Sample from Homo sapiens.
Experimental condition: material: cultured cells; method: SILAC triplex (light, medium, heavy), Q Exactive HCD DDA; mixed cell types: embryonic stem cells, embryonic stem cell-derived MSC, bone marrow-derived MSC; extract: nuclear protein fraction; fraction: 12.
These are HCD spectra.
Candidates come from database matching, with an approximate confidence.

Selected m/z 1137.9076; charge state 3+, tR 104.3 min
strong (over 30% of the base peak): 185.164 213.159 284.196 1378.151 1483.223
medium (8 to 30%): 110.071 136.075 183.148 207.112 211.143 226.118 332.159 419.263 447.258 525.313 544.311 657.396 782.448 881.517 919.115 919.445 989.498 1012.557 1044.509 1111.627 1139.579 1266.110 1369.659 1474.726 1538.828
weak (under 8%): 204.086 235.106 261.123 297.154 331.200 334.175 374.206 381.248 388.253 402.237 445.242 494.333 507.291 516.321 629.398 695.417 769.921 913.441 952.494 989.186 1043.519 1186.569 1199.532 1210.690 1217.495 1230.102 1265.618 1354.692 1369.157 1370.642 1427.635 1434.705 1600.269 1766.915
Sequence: LVAYPLPQASSSYMHGGNPSGSVVMVSGLHQLK 99%
Modified residues: none | Molecular formula: C151H239N41O45S2 | Calculated mass: 3410.7115 Da | Mass error: -3.1 ppm | Intensity explained: 82% | Bond coverage: 19 of 32 | Source protein: Heterogeneous nuclear ribonucleoprotein L-like (HNRNPLL, Q8WVV9) | Position in protein: 314-346
Peak assignments: {"immonium H": 110.071, "immonium Y": 136.075, "int PL-CO": 183.148, "a2+": 185.164, "int AY-CO": 207.112, "int PL": 211.143, "b2+": 213.159, "int PQ": 226.118, "int AY": 235.106, "int YP": 261.123, "b3+": 284.196, "int PQA": 297.154, "int AYP": 332.159, "int VAY": 334.175, "int YPL": 374.206, "y3+": 388.253, "a4+": 419.263, "int AYPL": 445.242, "b4+": 447.258, "int PLPQA": 507.291, "y4+": 525.313, "b5+": 544.311, "a6+": 629.398, "b6+": 657.396, "y6+": 695.417, "y15++": 769.921, "y7+": 782.448, "y8+": 881.517, "y19++": 952.494, "y9+": 1012.557, "y10+": 1111.627, "y23++": 1186.569, "y11+": 1210.690, "y24++": 1230.102, "y25++": 1265.618, "b25++": 1266.110, "y27-H2O++": 1369.157, "y27-NH3++": 1369.659, "y27++": 1378.151, "y28++": 1434.705, "y29-NH3++": 1474.726, "y29++": 1483.223, "y15+": 1538.828, "y31++": 1600.269, "y18+": 1766.915}